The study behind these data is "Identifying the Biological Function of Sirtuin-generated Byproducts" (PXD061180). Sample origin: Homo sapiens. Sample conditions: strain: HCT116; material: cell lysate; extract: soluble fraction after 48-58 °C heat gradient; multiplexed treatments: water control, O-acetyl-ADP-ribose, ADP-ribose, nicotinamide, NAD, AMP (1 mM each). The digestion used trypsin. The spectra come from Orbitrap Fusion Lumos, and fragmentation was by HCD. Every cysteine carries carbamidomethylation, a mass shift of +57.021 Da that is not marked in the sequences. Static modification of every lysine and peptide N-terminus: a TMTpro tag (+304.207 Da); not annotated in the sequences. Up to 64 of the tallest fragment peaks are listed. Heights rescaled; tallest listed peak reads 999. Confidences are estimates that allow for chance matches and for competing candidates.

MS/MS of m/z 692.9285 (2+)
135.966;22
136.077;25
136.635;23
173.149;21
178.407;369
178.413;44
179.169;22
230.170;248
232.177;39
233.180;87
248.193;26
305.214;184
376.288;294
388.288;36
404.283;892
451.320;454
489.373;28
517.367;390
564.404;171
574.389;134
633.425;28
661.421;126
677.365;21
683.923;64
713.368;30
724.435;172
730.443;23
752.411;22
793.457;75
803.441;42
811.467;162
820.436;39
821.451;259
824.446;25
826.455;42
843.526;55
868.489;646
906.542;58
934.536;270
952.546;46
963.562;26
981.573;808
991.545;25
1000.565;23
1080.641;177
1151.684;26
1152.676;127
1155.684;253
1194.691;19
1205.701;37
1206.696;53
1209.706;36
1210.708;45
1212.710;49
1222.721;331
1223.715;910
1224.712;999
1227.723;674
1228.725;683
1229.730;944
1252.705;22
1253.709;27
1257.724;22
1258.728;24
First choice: VIGSCIK
Posterior probability: 0.99
Other possibilities: n/a
Mods: only the fixed ones
Mass error: +1.4 ppm
Explained intensity: 44%
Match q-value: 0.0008
Measured neutral mass: 1383.842 Da
Peptide ends: one end was not made by the enzyme
Assigned peaks:
m/z 451.320: y(1) +K
m/z 564.404: y(2) +I
m/z 724.435: y(3) +C
m/z 811.467: y(4) +S
m/z 868.489: y(5) +G
m/z 981.573: y(6) +I
m/z 404.283: b(1) +V
m/z 517.367: b(2) +I
m/z 574.389: b(3) +G
m/z 661.421: b(4) +S
m/z 821.451: b(5) +C
m/z 934.536: b(6) +I
m/z 793.457: y(4)-H2O
m/z 963.562: y(6)-H2O
m/z 803.441: b(5)-H2O
m/z 376.288: a(1)
m/z 489.373: a(2)
m/z 633.425: a(4)
m/z 906.542: a(6)
m/z 683.923: parent-H2O(2+)
m/z 305.214: intact tag